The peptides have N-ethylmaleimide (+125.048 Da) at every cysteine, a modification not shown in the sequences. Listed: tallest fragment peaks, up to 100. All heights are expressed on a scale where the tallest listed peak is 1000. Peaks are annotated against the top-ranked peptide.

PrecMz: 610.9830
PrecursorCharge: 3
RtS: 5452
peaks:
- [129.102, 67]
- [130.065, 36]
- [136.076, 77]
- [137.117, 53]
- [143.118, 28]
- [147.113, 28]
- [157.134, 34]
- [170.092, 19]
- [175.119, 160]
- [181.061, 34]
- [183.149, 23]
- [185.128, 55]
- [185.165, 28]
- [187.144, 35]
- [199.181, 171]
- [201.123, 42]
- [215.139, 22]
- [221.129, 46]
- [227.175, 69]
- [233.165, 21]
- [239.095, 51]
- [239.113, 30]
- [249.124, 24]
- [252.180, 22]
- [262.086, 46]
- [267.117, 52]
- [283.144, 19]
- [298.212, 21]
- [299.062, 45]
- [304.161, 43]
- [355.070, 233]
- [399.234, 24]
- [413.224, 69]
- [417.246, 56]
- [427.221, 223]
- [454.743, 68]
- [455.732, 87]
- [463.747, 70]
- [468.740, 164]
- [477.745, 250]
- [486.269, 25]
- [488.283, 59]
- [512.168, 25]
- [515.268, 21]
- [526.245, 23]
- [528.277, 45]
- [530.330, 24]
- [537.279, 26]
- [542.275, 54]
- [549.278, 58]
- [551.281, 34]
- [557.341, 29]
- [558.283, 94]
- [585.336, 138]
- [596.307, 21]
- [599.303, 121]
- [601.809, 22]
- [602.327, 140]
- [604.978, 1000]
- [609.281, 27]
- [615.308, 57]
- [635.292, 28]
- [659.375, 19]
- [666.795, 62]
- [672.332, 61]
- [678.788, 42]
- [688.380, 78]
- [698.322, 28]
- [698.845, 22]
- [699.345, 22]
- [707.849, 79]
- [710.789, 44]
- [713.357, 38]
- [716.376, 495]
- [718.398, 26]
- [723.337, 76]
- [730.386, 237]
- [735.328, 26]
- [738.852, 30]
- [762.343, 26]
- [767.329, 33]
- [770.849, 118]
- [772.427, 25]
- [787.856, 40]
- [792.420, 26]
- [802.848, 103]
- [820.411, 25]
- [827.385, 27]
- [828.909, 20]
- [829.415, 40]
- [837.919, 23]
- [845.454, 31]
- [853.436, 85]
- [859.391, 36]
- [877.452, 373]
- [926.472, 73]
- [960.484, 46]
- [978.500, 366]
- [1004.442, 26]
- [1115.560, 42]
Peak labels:
int. AI-CO 157.134
y1+ 175.119
int. AI 185.128
int. TF-CO 221.129
int. HT 239.113
int. TF 249.124
b2-H2O+ 252.180
y2+ 304.161
b3+ 399.234
y3+ 417.246
b7++ 427.221
b8-H2O++ 468.740
b8++ 477.745
b4+ 486.269
y4+ 488.283
b9-H2O++ 542.275
y9-H2O++ 549.278
b9++ 551.281
a5+ 557.341
y9++ 558.283
b5+ 585.336
y5+ 602.327
precursor-H2O+++ 604.978
b10++ 615.308
b11++ 672.332
a6+ 688.380
b12-H2O++ 698.845
b6-NH3+ 699.345
b12++ 707.849
y6-NH3+ 713.357
b6+ 716.376
y6+ 730.386
b14++ 828.909
y14++ 837.919
b7+ 853.436
y7+ 877.452
y8-H2O+ 960.484
y8+ 978.500
y9+ 1115.560
Ranking:
- RLESVMHTFQNAIER (confident, 99%)
Modified residues: none | Theoretical neutral mass: 1829.9207 Da | Matched intensity: 63% | Cleavages seen: 13 of 14 | Measured neutral mass: 1829.927 Da

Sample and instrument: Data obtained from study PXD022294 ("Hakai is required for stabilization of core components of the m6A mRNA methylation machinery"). Sampled organism(s): Drosophila melanogaster. Experimental condition: strain: S2R+; material: cells; silac mix: Hakai knockdown (heavy) vs lacZ control knockdown (light), forward. The digest was prepared with trypsin. Spectra from Q Exactive Plus, fragmentation method HCD.